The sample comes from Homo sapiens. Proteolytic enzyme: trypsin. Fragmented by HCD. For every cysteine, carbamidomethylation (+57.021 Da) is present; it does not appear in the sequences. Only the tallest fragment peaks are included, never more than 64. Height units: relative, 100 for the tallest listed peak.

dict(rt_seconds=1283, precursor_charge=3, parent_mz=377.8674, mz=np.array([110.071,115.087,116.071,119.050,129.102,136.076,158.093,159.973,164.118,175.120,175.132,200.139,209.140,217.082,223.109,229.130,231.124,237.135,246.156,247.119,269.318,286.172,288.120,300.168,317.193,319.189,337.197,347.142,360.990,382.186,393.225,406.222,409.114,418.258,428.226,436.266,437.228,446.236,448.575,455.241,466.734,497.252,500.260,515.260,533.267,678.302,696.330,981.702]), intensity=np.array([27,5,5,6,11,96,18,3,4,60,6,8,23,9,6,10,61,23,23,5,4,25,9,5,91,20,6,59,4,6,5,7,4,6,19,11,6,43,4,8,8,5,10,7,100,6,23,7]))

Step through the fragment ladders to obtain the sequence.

From precursor m/z 377.8674 and charge 3+, the neutral mass comes to 1130.580 Da.

y fragments, read from the C-terminus, starting with one water and one proton (19.018):
y1 175.120: +156.102 = R
y2 246.156: +71.036 = A
y3 317.193: +71.037 = A
y4 446.236: +129.043 = E
y5 533.267: +87.031 = S
y6 696.330: +163.063 = Y
Between the last y ion and the whole peptide (MH+): 435.26 = a stretch that the mass alone does not identify

b ions, from the N-terminus, starting at a proton (1.007):
b2 200.139: +199.132 = a gap, perhaps A + K
b3 337.197: +137.058 = H
b4 436.266: +99.069 = V

Putting the steps together: <gap 199.132>HVYSEAAR. This is not a full sequence.

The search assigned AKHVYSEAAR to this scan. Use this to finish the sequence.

199.132 Da is AK, whose residues add up to 199.132.
Total: 1130.583 Da calculated, 1130.580 Da from the precursor.

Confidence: 0.99
Peak labels: 110.071 is imm H, 136.076 is imm Y, 158.093 is y(1)-17, 175.120 is y(1), 200.139 is b(2), 209.140 is int. HV-28, 217.082 is int. SE, 229.130 is y(2)-17, 237.135 is int. HV, 246.156 is y(2), 288.120 is int. SEA, 300.168 is b(5)^2, 317.193 is y(3), 319.189 is b(3)-18, 337.197 is b(3), 418.258 is b(4)-18, 428.226 is y(4)-18, 436.266 is b(4), 446.236 is y(4), 466.734 is y(8)^2, 515.260 is y(5)-18, 533.267 is y(5), 696.330 is y(6)